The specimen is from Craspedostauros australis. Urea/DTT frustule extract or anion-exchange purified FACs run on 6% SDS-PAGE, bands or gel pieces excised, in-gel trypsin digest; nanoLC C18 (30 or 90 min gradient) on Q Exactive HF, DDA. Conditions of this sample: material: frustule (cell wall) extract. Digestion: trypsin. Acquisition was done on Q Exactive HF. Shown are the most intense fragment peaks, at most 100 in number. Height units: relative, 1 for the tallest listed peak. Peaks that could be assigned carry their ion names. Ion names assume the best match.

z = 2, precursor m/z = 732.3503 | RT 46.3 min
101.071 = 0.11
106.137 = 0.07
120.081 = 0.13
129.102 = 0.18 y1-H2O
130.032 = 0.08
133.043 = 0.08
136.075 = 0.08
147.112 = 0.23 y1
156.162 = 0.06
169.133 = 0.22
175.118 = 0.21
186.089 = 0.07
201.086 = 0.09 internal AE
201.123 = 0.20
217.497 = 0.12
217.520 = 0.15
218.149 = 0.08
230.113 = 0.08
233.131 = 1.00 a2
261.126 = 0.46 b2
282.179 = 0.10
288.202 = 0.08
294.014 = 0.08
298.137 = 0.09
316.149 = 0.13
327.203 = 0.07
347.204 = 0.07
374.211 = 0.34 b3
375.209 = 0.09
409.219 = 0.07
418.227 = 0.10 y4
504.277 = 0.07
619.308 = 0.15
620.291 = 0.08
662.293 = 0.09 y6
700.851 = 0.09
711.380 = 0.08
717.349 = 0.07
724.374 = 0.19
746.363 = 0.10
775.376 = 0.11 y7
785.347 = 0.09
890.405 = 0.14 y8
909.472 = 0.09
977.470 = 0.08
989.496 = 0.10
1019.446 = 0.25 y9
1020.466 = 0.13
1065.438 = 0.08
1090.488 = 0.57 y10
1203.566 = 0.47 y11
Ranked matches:
1. M[+15.9949]IIAEDLEDAAEK (confidence 98%)
Modifications: oxidation on M1
Chemical formula: C61H102N14O25S
Theoretical neutral mass: 1462.6861 Da
Mass error: -0.1 ppm
Explained intensity: 51%
Bonds covered: 8 of 12
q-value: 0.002
Protein: Succinate--CoA ligase [ADP-forming] subunit beta, mitochondrial (CAUS1442_LOCUS14054, A0A6T6HZE5)
Protein positions: 410-422
Taxon: Craspedostauros australis
Measured neutral mass: 1462.686 Da
Stretches of unproven order: M1-I2, E8-D9, A10-E12